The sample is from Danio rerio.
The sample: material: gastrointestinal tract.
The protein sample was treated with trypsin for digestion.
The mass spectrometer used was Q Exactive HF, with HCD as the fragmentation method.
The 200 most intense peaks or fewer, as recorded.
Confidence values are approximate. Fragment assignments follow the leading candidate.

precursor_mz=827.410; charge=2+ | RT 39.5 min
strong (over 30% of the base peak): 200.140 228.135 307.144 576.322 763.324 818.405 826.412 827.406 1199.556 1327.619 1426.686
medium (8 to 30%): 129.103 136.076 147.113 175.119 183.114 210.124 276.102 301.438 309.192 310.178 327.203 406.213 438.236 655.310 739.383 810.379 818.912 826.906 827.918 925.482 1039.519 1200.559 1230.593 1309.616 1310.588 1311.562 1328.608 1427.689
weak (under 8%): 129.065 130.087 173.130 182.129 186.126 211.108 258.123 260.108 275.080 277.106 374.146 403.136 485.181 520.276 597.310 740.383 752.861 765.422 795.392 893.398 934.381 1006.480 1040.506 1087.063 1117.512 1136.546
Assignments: 129.10 -> y1-H2O | 130.09 -> y1-NH3 | 136.08 -> imm. Y | 147.11 -> y1 | 200.14 -> a2 | 210.12 -> b2-H2O | 211.11 -> b2-NH3 | 228.14 -> b2 | 260.11 -> int VC(+57.02) | 275.08 -> int C(+57.02)N | 307.14 -> y2 | 309.19 -> b3-H2O | 310.18 -> b3-NH3 | 327.20 -> b3 | 406.21 -> y3 | 438.24 -> b4-NH3 | 576.32 -> y5 | 655.31 -> y11-H2O^2 | 739.38 -> y6 | 740.38 -> y6+i | 818.41 -> precursor-H2O^2 | 818.91 -> precursor-H2O^2+i | 827.41 -> precursor^2 | 925.48 -> y8 | 1039.52 -> y9 | 1117.51 -> b10-H2O | 1199.56 -> y10 | 1200.56 -> y10+i | 1230.59 -> b11-H2O | 1309.62 -> y11-H2O | 1310.59 -> y11-NH3 | 1327.62 -> y11 | 1426.69 -> y12 | 1427.69 -> y12+i
First choice: QVVQC(+57.02)NVSYGLVC(+57.02)K [99%]
Mods: carbamidomethylation on C5 and carbamidomethylation on C13; Chemical formula: C70H116N20O22S2; Theoretical neutral mass: 1652.8014 Da; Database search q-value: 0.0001; Residues the ladder does not order: Q1-V2, V7-S8, G10-L11